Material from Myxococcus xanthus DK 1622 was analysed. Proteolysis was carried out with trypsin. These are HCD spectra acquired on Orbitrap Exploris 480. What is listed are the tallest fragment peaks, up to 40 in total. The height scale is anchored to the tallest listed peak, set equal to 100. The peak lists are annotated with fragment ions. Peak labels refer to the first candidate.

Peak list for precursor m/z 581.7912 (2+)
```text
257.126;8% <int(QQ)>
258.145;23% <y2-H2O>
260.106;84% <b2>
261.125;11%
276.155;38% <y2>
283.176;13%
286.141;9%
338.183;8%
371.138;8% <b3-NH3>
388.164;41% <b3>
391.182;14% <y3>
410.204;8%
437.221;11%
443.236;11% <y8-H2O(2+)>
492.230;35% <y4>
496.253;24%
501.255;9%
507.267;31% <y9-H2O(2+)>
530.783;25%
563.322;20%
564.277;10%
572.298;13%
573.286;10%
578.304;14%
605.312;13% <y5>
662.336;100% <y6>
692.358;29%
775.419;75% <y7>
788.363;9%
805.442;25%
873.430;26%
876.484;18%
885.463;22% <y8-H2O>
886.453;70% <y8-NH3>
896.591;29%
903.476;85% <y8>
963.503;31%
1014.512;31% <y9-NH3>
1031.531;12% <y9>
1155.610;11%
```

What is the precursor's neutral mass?
Neutral mass = 2 × (m/z − 1.00728) = 1161.568 Da.

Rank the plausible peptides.
MQQLGLTDEK 0.99
Probably co-isolated: TPSALESVTTR (2+), giving 286.141 (b3) | 692.358 (y6) | 805.442 (y7) | 876.484 (y8)